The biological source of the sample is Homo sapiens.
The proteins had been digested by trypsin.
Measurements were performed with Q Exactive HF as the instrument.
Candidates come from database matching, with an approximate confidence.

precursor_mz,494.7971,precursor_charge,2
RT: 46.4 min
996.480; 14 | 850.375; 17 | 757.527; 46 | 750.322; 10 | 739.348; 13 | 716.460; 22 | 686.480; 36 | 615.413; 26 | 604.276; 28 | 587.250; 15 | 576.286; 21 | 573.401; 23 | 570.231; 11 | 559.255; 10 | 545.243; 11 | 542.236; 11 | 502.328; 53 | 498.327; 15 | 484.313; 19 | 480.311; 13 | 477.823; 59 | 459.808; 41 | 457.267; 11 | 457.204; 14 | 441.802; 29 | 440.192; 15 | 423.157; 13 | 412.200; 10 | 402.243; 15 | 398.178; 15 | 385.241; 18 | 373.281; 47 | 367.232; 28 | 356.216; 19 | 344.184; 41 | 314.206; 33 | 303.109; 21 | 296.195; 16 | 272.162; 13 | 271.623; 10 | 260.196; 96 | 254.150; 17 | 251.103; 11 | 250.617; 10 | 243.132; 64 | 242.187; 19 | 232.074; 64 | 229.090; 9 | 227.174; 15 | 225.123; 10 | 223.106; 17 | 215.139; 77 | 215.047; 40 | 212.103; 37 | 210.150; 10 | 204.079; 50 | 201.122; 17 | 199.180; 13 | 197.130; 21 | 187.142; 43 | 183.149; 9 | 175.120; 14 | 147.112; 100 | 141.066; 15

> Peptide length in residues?
Number of residues: 9.

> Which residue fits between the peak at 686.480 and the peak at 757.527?
A difference of 71.047 is observed; it matches alanine (A), residue mass 71.037.

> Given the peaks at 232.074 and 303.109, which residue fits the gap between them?
Measured gap 71.035 versus residue mass 71.037: a match to alanine (A).

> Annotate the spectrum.
147.11 y1 | 260.20 y2 | 232.07 b2 | 204.08 a2 | 373.28 y3 | 757.53 y7 | 686.48 y6 | 314.21 internal ISI | 573.40 y5 | 303.11 b3 | 242.19 y2-H2O | 385.24 internal AISI | 254.15 internal AIS-H2O | 296.20 internal ISI-H2O | 398.18 b4-H2O | 272.16 internal AIS

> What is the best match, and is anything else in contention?
AC[Carbamidomethyl]AISILLK
Match probability: 99%
Not ruled out: none close

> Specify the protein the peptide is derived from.
L-lactate dehydrogenase C chain (LDHC, P07864), residues 34 to 42 (other genes whose proteins hold it: 2).

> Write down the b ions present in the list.
b2 and b3.

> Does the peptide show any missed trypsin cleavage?
Missed sites: 0.